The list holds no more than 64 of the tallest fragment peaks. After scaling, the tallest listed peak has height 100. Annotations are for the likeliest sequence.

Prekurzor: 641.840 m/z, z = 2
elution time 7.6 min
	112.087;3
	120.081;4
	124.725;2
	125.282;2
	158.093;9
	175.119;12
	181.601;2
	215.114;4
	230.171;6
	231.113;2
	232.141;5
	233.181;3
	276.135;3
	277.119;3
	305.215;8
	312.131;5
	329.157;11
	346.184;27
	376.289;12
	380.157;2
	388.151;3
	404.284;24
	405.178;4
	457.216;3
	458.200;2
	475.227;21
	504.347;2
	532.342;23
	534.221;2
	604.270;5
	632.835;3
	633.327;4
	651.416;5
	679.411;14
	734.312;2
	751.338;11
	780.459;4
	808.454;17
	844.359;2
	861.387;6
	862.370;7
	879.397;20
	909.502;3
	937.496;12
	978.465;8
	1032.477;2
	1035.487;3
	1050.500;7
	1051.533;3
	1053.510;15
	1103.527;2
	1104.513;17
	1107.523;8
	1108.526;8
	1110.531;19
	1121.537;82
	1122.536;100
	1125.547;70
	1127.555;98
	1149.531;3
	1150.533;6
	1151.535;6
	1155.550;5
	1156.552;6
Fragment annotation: [(112.087, "immonium R-NH3"), (120.081, "immonium F"), (158.093, "y1-NH3"), (175.119, "y1"), (215.114, "y2-NH3"), (232.141, "y2"), (305.215, "cleaved tag"), (329.157, "y3-NH3"), (346.184, "y3"), (376.289, "a1"), (404.284, "b1"), (405.178, "internal QFE"), (457.216, "y4-H2O"), (458.200, "y4-NH3"), (475.227, "y4"), (504.347, "a2"), (532.342, "b2"), (534.221, "internal QFEE"), (604.270, "y5"), (632.835, "p-H2O++"), (633.327, "p-NH3++"), (651.416, "a3"), (679.411, "b3"), (734.312, "y6-NH3"), (751.338, "y6"), (780.459, "a4"), (808.454, "b4"), (861.387, "y7-H2O"), (862.370, "y7-NH3"), (879.397, "y7"), (909.502, "a5"), (937.496, "b5"), (1051.533, "b6")]
Leading candidate: (tmtpro)-VQFEENGR
Certainty: 0.99
Also possible: none close
Modified residues: a TMTpro tag on the N-terminus | Elemental formula: C49[13C]7H88N14[15N]2O18 | Matched intensity: 37% | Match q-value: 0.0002 | Protein: T-complex protein 1 subunit gamma (Cct3, P80318) | Organism: Mus musculus | Observed mass: 1281.665 Da

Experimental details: This one is from Mus musculus. Sample conditions: multiplex: pooled TMTpro-16plex channels of mixed experimental conditions. The peptides come from proteins digested with trypsin. The fragmentation method was HCD, and the measurements were made on Orbitrap Eclipse.